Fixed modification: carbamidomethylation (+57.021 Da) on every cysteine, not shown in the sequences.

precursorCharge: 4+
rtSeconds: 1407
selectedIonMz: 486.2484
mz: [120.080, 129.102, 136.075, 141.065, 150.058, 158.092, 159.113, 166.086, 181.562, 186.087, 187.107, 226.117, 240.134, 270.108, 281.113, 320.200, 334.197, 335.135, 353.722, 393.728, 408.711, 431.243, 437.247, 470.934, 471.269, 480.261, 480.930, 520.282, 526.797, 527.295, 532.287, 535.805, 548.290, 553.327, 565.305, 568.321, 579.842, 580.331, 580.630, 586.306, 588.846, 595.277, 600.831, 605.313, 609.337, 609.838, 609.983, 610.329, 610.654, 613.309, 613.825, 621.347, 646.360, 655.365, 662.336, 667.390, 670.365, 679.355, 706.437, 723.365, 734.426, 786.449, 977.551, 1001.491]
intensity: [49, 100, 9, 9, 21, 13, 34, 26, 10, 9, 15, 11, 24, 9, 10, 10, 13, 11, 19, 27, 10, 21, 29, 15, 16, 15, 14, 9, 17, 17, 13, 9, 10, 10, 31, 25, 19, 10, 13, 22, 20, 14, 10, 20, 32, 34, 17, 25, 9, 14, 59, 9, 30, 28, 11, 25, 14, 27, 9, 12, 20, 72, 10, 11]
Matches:
* NACEKLPKANHNNIRY [very strong]
PTMs: only the fixed ones; Calculated mass: 1940.9639 Da; Mass error: +0.3 ppm; Bond coverage: 9 of 15; Organism: Homo sapiens; Stretches of unproven order: C3-E4, P7-K8, A9-N10, N13-Y16
Marked peaks: imm. Y at 136.08, a2+ at 158.09, b2+ at 186.09, y6++ at 408.71, y4-NH3+ at 548.29, y4+ at 565.31, y14+++ at 586.31, y10-NH3++ at 605.31, y15+++ at 609.98, y10++ at 613.83, y5-NH3+ at 662.34, y11++ at 670.37, y5+ at 679.36, y12++ at 734.43, y8+ at 1001.49

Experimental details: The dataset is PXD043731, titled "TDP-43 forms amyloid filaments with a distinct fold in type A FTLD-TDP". Species of origin: Homo sapiens. The peptides result from digestion with chymotrypsin. Mass spectrometer Orbitrap Eclipse, fragmentation HCD.